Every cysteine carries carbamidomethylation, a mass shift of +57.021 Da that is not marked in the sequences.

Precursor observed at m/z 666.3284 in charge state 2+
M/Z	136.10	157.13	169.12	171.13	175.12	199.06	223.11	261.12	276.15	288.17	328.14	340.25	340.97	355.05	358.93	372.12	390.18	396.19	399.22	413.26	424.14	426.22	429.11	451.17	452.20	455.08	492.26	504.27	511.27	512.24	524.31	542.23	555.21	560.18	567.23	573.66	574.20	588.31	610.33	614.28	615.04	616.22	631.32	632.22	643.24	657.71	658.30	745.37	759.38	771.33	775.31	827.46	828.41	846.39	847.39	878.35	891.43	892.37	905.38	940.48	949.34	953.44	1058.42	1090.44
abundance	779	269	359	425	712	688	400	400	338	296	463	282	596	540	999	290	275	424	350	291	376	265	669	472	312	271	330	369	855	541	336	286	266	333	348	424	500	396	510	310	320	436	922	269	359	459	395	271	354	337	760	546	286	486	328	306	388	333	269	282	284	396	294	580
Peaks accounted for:
y5 631.32
y1 175.12
b2 199.06
b3 328.14
precursor-H2O^2 657.71
a2 171.13
b5 588.31
y7 891.43
y9^2 567.23
y2 276.15
a4 413.26
y1-H2O 157.13
y5 isotope 632.22
Proposed peptide: TPEIM(ox)IPEETR - confident
Elemental formula: C56H94N14O21S; Precursor mass error: -1.2 ppm; Matched intensity: 22%; Bonds covered: 7 of 10; Species: Trichodesmium erythraeum

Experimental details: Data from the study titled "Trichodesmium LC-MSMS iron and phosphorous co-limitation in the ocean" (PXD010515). Taxon: Trichodesmium erythraeum IMS101. Recorded for this sample: strain: IMS101. Digestion of the proteins employed trypsin. These spectra were measured on Orbitrap Fusion. Fragments were measured at unit resolution, so match them within 0.5 m/z.